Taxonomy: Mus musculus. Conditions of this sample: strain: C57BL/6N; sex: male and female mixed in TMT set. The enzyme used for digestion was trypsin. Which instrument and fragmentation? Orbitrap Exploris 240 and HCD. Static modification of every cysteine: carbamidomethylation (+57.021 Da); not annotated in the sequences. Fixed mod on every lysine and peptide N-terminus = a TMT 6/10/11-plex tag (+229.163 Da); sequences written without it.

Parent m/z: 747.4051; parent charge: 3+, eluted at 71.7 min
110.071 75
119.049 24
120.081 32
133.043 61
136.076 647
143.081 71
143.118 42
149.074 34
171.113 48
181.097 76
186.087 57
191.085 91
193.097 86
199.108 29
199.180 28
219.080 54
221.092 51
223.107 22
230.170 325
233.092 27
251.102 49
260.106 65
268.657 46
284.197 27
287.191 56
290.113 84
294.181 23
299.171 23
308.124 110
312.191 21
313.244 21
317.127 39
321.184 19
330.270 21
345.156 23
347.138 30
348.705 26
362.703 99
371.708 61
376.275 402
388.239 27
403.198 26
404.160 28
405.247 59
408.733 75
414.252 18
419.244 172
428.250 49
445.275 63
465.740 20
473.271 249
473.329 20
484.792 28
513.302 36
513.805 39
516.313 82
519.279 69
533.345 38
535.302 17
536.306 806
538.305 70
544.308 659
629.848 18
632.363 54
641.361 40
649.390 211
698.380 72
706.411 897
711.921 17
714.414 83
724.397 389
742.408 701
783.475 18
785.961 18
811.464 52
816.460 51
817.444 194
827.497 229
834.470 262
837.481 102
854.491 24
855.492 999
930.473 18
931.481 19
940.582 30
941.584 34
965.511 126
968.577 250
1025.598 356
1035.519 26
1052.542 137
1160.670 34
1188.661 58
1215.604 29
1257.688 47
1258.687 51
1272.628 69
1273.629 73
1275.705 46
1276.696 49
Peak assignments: 133.043 [imm C(cam)], 136.076 [imm Y], 143.118 [internal IG-28], 171.113 [internal IG], 181.097 [internal PT-18], 186.087 [internal QG], 191.085 [internal SM-28], 193.097 [internal GY-28], 199.108 [internal PT], 219.080 [internal SM], 221.092 [internal GY], 223.107 [internal YS-28], 230.170 [intact tag], 233.092 [internal YS-18], 251.102 [internal YS], 260.106 [internal MQ], 268.657 [y2^2], 284.197 [internal LIG], 287.191 [b1], 290.113 [internal GYS-18], 294.181 [internal PTL-18], 299.171 [internal QGL], 308.124 [internal GYS], 312.191 [internal PTL], 317.127 [internal MQG], 347.138 [internal SMQ], 376.275 [y1], 404.160 [internal SMQG], 445.275 [a2], 473.271 [b2], 516.313 [a3], 519.279 [y2-17], 536.306 [y2], 544.308 [b3], 632.363 [y3-17], 641.361 [b4], 649.390 [y3], 706.411 [y4], 714.414 [a5], 724.397 [b5-18], 742.408 [b5], 817.444 [y5-17], 827.497 [a6], 834.470 [y5], 837.481 [b6-18], 855.492 [b6], 940.582 [a7], 941.584 [a7+i], 965.511 [y6], 968.577 [b7], 1025.598 [b8], 1035.519 [y7-17], 1052.542 [y7], 1160.670 [a9], 1188.661 [b9], 1215.604 [y8], 1257.688 [b10-18], 1258.687 [b10-18+i], 1272.628 [y9], 1273.629 [y9+i]
Candidate: GWAPTLIGYSMQGLCK
Probability correct: 99%
Not ruled out: none in contention
Modified residues: only the fixed ones
Intensity explained: 86%
Cleavages seen: 15 of 15
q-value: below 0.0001